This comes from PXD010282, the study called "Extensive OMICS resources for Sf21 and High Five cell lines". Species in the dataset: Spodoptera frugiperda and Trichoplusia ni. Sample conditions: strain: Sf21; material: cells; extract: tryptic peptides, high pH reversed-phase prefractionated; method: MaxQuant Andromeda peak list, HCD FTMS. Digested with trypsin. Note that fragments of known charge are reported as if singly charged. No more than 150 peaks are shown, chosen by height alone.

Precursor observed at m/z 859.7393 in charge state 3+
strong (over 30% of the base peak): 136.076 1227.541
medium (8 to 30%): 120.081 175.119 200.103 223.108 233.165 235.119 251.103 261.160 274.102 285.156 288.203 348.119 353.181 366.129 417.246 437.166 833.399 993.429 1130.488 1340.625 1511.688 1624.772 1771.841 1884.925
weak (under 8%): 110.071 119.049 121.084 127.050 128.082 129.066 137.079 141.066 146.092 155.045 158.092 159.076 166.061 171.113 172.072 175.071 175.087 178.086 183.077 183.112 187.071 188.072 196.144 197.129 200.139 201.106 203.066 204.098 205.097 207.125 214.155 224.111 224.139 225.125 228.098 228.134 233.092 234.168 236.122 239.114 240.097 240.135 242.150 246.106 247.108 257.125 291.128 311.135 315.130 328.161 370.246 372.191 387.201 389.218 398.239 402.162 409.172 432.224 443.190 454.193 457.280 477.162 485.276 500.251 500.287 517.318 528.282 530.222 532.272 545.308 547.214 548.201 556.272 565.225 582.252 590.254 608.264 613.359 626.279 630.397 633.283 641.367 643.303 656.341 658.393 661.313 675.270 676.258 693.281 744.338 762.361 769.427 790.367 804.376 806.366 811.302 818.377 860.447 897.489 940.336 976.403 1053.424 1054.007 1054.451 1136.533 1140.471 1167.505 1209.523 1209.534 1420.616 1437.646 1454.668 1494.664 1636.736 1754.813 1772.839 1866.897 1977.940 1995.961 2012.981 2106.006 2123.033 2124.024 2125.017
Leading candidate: YSDAQQLFLGNLPHC(+57.02)ATEDELR
Confidence: 0.99
Error: -0.2 ppm | Bond coverage: 20 of 21 | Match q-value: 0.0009 | Observed mass: 2576.196 Da | Order taken from the database: Y1-S2
Peak assignments:
175.119: y1
288.203: y2
417.246: y3
532.272: y4
661.313: y5
762.361: y6
833.399: y7
993.429: y8
1130.488: y9
1227.541: y10
1340.625: y11
1454.668: y12
1511.688: y13
1624.772: y14
1771.841: y15
1884.925: y16
2012.981: y17
251.103: b2
366.129: b3
437.166: b4
565.225: b5
693.281: b6
806.366: b7
158.092: y1-NH3
643.303: y5-H2O
976.403: y8-NH3
1209.534: y10-H2O
1437.646: y12-NH3
1494.664: y13-NH3
804.376: y14-NH3^2+
1754.813: y15-NH3
1995.961: y17-NH3
2123.033: y18-H2O
2124.024: y18-NH3
233.092: b2-H2O
348.119: b3-H2O
547.214: b5-H2O
548.201: b5-NH3
675.270: b6-H2O
676.258: b6-NH3
223.108: a2
409.172: a4
159.076: int(DA-CO)
171.113: int(LG)
172.072: int(GN)
175.071: int(SD-CO)
187.071: int(DA)
200.103: int(AQ)
200.139: int(NL-CO)
203.066: int(SD)
207.125: int(PH-CO)
214.155: int(QL-CO)
228.134: int(NL)
233.165: int(LF-CO)
235.119: int(PH)
242.150: int(QL)
257.125: int(QQ)
261.160: int(LF)
274.102: int(SDA)
285.156: int(LGN)
315.130: int(DAQ)
328.161: int(AQQ)
389.218: int(QLF)
398.239: int(LGNL)
402.162: int(SDAQ)
432.224: int(FLGN)
443.190: int(DAQQ)
110.071: Imm-H
120.081: Imm-F
136.076: Imm-Y
121.084: Imm-F isotope
137.079: Imm-Y isotope
188.072: int(DA) isotope
201.106: int(AQ) isotope
224.111: a2 isotope
234.168: int(LF-CO) isotope
236.122: int(PH) isotope
1772.839: y15 isotope
2125.017: y18-NH3 isotope